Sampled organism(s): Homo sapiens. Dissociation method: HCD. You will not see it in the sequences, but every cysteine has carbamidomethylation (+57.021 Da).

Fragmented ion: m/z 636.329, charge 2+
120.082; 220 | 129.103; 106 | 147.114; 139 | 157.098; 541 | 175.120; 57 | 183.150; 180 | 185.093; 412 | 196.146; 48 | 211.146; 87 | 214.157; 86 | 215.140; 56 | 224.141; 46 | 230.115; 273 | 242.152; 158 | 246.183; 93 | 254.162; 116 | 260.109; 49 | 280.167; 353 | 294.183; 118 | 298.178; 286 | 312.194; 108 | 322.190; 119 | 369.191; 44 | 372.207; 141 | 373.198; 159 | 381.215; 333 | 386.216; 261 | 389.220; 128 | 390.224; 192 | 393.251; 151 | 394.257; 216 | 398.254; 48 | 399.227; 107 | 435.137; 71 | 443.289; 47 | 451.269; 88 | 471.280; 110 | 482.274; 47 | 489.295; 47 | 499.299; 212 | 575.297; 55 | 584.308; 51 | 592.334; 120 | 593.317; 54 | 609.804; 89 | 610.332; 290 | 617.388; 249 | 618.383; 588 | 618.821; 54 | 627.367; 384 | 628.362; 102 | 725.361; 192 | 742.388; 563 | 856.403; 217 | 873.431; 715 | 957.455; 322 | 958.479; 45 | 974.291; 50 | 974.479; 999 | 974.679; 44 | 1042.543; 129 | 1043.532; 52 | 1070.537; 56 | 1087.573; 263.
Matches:
  SPLTMDQIRPN: 0.99
PTMs: none; Monoisotopic mass: 1270.6340 Da; Bond coverage: 8 of 10; Protein match: Ubiquitin conjugation factor E4 A (UBE4A, Q14139); Observed mass: 1270.643 Da; Stretches of unproven order: S1-P2, P10-N11
Matched peaks:
- 230.115: y2
- 386.216: y3
- 499.299: y4
- 627.367: y5
- 742.388: y6
- 873.431: y7
- 974.479: y8
- 1087.573: y9
- 185.093: b2
- 298.178: b3
- 399.227: b4
- 1042.543: b9
- 369.191: y3-17
- 482.274: y4-17
- 610.332: y5-17
- 725.361: y6-17
- 856.403: y7-17
- 957.455: y8-17
- 1070.537: y9-17
- 280.167: b3-18
- 381.215: b4-18
- 157.098: a2
- 183.150: internal PL-28
- 211.146: internal PL
- 214.157: internal QI-28
- 215.140: internal LT
- 242.152: internal QI
- 254.162: internal RP
- 294.183: internal PLT-18
- 312.194: internal PLT
- 398.254: internal QIR